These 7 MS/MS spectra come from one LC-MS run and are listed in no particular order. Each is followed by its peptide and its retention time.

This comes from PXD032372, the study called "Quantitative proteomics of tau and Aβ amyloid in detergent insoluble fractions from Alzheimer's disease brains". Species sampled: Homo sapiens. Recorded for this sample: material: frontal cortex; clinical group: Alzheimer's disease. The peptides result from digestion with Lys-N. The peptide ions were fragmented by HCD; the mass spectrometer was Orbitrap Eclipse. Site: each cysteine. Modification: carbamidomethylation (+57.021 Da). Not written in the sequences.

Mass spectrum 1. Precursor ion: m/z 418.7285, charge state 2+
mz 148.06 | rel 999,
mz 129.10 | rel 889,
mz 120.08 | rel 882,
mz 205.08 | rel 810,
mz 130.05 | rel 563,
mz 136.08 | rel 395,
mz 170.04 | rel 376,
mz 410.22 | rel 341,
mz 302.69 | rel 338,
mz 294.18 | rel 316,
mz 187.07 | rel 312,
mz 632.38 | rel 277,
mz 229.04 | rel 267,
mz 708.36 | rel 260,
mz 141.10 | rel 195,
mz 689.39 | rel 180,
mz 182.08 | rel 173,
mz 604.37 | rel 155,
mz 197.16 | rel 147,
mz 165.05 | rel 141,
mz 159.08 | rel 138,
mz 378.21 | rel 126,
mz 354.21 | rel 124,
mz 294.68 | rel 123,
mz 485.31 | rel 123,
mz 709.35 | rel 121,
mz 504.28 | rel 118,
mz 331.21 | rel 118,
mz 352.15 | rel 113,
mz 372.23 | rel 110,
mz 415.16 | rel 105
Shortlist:
  KKDLFGE (almost certain, 99%)
Peak labels:
- 148.06: y1
- 205.08: y2
- 352.15: y3
- 708.36: y6
- 372.23: b3
- 485.31: b4
- 632.38: b5
- 689.39: b6
- 130.05: y1-H2O
- 187.07: y2-H2O
- 410.22: precursor-NH3^2+
- 504.28: int(KDLF)
- 120.08: immonium F
Elution time: 26.8 minutes

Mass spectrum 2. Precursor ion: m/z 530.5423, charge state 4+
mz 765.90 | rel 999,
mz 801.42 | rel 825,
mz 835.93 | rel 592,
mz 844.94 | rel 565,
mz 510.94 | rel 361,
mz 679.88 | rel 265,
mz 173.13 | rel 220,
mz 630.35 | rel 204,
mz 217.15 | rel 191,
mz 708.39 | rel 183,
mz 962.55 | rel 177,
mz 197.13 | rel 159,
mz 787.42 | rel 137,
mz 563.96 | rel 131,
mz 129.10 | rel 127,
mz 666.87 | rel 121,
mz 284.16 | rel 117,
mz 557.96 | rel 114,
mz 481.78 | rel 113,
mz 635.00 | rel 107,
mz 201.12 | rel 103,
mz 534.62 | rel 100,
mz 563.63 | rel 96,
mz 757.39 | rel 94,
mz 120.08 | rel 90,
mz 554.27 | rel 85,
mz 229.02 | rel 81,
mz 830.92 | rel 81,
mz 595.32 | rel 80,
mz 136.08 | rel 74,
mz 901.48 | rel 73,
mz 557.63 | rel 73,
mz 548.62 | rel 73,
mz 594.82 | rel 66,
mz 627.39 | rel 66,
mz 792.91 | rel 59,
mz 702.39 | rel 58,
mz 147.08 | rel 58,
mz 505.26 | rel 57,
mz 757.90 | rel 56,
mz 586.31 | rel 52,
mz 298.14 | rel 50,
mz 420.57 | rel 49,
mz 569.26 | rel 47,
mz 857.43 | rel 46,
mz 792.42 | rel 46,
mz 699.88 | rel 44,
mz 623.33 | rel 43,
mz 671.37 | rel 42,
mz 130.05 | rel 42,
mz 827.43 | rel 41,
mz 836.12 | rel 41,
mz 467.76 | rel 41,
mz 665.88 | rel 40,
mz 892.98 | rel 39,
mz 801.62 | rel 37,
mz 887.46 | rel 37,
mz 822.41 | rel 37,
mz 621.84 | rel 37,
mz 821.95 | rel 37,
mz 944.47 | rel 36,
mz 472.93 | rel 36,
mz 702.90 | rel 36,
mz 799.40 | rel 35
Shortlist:
  KGRVSVPTHPEAVGDASLTVV (almost certain, 99%)
Peak labels:
- 217.15: y2
- 627.39: b6
- 962.55: b9
- 481.78: b9^2+
- 594.82: b11^2+
- 630.35: b12^2+
- 420.57: b12^3+
- 679.88: b13^2+
- 708.39: b14^2+
- 765.90: b15^2+
- 510.94: b15^3+
- 801.42: b16^2+
- 534.62: b16^3+
- 844.94: b17^2+
- 563.63: b17^3+
- 901.48: b18^2+
- 635.00: b19^3+
- 787.42: y16-H2O^2+
- 830.92: y17-H2O^2+
- 586.31: b11-NH3^2+
- 621.84: b12-NH3^2+
- 671.37: b13-NH3^2+
- 699.88: b14-NH3^2+
- 757.39: b15-NH3^2+
- 792.42: b16-H2O^2+
- 792.91: b16-NH3^2+
- 835.93: b17-H2O^2+
- 892.98: b18-NH3^2+
- 173.13: int(SL-CO)
- 197.13: int(VP)
- 201.12: int(SL)
- 284.16: int(SVP)
- 298.14: int(PEA)
- 569.26: int(PEAVGD)
- 563.96: b17^3+ iso1
- 595.32: b11^2+ iso1
Elution time: 58.6 minutes

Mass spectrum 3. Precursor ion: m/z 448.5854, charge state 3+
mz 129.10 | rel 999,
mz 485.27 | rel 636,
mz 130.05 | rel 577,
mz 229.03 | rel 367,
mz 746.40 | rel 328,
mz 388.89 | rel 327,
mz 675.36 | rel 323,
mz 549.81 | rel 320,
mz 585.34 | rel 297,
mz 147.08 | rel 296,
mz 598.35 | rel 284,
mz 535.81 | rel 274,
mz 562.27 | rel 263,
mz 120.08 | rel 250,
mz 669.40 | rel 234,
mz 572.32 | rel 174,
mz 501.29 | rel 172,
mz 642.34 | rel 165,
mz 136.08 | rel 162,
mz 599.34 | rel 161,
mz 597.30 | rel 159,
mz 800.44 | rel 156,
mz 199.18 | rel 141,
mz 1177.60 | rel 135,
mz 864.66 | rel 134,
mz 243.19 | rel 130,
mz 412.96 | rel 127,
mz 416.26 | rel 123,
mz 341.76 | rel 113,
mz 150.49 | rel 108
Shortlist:
  KIQDLAIRCVQ (almost certain, 99%)
Peak labels:
- 147.08: y1
- 562.27: y4
- 675.36: y5
- 746.40: y6
- 485.27: b4
- 598.35: b5
- 669.40: b6
- 549.81: b9^2+
- 599.34: b10^2+
- 130.05: y1-NH3
Elution time: 47.6 minutes

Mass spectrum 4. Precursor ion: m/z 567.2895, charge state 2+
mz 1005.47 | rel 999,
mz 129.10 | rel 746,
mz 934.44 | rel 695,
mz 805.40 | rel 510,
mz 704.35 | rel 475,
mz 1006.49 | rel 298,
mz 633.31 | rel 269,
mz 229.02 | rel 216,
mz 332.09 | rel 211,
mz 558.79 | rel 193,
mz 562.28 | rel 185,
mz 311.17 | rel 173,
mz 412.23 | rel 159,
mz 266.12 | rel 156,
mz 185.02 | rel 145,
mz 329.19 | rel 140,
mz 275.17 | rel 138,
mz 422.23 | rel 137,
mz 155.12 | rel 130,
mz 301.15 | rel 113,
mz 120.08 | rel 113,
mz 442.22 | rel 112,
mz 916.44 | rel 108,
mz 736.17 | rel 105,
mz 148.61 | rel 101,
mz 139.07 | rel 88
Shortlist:
  KAETAANRIC (almost certain, 99%)
Peak labels:
- 562.28: y4
- 633.31: y5
- 704.35: y6
- 805.40: y7
- 934.44: y8
- 1005.47: y9
- 329.19: b3
- 916.44: y8-H2O
- 311.17: b3-H2O
Elution time: 19.0 minutes

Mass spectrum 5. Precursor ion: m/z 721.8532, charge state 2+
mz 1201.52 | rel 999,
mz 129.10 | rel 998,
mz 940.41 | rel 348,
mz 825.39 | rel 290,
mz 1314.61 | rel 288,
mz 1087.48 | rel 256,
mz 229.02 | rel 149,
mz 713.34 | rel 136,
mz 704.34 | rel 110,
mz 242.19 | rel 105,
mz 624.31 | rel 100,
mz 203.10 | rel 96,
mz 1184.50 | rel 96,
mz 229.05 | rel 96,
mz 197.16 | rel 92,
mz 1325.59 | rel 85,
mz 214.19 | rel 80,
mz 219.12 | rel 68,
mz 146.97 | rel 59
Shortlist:
  KINFDSNSAYRQ (almost certain, 99%)
Peak labels:
- 624.31: y5
- 825.39: y7
- 940.41: y8
- 1087.48: y9
- 1201.52: y10
- 1314.61: y11
- 242.19: b2
- 1184.50: y10-NH3
- 214.19: a2
- 713.34: precursor-NH3^2+
Elution time: 34.9 minutes

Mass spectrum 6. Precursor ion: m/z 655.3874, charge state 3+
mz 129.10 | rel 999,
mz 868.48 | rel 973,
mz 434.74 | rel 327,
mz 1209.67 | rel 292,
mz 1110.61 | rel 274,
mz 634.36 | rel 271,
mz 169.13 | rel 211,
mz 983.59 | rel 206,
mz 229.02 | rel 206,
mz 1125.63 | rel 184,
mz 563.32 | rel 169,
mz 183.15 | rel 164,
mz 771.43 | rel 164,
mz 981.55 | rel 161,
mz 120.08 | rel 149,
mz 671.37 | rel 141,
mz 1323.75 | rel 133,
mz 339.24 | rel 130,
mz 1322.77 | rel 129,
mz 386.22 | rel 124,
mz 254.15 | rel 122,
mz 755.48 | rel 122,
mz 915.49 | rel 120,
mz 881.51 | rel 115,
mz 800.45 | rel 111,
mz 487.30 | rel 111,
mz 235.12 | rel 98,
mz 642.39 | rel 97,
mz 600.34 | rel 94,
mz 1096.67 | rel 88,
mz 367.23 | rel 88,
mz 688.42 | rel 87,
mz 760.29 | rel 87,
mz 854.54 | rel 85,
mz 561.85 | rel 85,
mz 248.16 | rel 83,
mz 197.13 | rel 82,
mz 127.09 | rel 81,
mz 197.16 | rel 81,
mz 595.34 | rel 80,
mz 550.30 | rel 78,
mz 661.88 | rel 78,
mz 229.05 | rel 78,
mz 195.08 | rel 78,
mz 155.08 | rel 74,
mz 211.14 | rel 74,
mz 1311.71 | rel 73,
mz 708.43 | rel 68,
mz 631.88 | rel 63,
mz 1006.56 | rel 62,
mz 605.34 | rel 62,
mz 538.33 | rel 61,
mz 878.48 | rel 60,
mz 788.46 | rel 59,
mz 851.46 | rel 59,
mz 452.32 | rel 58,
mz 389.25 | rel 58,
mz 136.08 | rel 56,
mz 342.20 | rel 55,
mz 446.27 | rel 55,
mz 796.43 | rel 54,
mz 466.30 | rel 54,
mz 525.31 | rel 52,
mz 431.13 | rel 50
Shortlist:
  KFLGPVIVEIPHFAALRG (almost certain, 99%)
Peak labels:
- 487.30: y5
- 634.36: y6
- 771.43: y7
- 386.22: y7^2+
- 868.48: y8
- 434.74: y8^2+
- 981.55: y9
- 1110.61: y10
- 1209.67: y11
- 605.34: y11^2+
- 1322.77: y12
- 661.88: y12^2+
- 788.46: y15^2+
- 389.25: b3
- 446.27: b4
- 642.39: b6
- 755.48: b7
- 854.54: b8
- 983.59: b9
- 1096.67: b10
- 851.46: y8-NH3
- 525.31: b5-H2O
- 127.09: int(GP-CO)
- 155.08: int(GP)
- 169.13: int(PV-CO)
- 183.15: int(IP-CO)
- 197.13: int(PV)
- 211.14: int(IP)
- 235.12: int(PH)
- 254.15: int(GPV)
- 342.20: int(IVE)
- 367.23: int(LGPV)
- 538.33: int(PVIVE)
- 120.08: immonium F
Likely interfering peptide: KVLDSGAPIKIPVGPETLGRIM[+15.9949]NVIGEPIDERGPIKT [z=6] - y2 248.16, b6 600.34, b9 881.51, y8 915.49, y10 1125.63
Elution time: 91.3 minutes

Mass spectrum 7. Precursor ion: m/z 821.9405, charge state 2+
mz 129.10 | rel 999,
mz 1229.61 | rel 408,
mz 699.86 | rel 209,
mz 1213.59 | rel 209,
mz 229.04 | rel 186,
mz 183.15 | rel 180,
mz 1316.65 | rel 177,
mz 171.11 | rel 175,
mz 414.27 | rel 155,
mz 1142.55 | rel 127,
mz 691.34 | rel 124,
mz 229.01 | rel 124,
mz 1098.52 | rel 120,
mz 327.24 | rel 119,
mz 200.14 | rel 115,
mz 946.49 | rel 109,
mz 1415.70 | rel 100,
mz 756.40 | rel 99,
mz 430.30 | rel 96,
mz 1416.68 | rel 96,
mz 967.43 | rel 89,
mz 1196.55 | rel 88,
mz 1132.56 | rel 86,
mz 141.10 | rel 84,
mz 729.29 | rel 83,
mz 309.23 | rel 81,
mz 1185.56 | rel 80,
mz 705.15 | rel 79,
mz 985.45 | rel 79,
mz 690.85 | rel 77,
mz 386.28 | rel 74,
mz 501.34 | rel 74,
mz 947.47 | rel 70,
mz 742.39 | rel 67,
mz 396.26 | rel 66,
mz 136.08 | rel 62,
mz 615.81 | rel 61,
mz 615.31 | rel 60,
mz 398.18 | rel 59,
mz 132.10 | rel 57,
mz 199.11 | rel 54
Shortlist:
  KVVSPWNSEDAKGLI (almost certain, 99%)
Peak labels:
- 132.10: y1
- 430.30: y4
- 501.34: y5
- 946.49: y9
- 1132.56: y10
- 1229.61: y11
- 615.31: y11^2+
- 1316.65: y12
- 1415.70: y13
- 327.24: b3
- 414.27: b4
- 1142.55: b10
- 1213.59: b11
- 699.86: b13^2+
- 756.40: b14^2+
- 309.23: b3-H2O
- 396.26: b4-H2O
- 1196.55: b11-NH3
- 690.85: b13-H2O^2+
- 691.34: b13-NH3^2+
- 386.28: a4
- 171.11: int(GL)
- 200.14: int(AK)
- 729.29: int(PWNSED)
- 615.81: y11^2+ iso1
Elution time: 67.5 minutes